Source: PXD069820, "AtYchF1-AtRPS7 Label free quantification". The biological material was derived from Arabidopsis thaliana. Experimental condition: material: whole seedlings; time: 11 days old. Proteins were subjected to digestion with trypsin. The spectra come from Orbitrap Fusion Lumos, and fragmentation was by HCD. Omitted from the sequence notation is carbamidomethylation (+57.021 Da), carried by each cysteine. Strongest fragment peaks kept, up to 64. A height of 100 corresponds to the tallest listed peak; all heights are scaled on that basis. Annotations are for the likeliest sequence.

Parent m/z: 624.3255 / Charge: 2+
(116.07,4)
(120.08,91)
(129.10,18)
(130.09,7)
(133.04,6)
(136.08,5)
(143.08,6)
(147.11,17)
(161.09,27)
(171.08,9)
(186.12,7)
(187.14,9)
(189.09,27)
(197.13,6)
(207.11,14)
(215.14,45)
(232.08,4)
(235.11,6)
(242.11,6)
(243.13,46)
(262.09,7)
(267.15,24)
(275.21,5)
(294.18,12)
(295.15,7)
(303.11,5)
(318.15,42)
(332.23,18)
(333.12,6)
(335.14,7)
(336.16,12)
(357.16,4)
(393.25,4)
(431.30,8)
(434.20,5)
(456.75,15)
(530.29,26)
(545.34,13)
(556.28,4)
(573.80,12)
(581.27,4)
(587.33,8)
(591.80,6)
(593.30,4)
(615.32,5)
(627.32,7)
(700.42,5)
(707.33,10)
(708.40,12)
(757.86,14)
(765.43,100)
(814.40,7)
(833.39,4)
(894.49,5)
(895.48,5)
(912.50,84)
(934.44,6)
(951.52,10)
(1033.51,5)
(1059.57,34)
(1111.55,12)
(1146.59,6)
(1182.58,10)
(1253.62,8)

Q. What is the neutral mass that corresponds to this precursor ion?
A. (m/z − 1.00728) × 2 = 1246.636 Da.

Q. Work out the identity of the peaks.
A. 147.11 [y1]; 275.21 [y2]; 332.23 [y3]; 431.30 [y4]; 545.34 [y5]; 708.40 [y6]; 765.43 [y7]; 912.50 [y8]; 456.75 [y8^2+]; 1059.57 [y9]; 530.29 [y9^2+]; 1146.59 [y10]; 573.80 [y10^2+]; 189.09 [b2]; 336.16 [b3]; 129.10 [y1-H2O]; 130.09 [y1-NH3]; 171.08 [b2-H2O]; 318.15 [b3-H2O]; 161.09 [a2]; 615.32 [prec-H2O^2+]; 186.12 [internal GK]; 207.11 [internal SF-CO]; 235.11 [internal SF]; 267.15 [internal FF-CO]; 295.15 [internal FF]; 335.14 [internal GYN]; 434.20 [internal GYNV]; 120.08 [imm F]; 136.08 [imm Y]

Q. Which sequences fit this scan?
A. TSFFGYNVGKK
Match probability: 99%
Other contenders: none

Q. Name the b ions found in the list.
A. b2 and b3.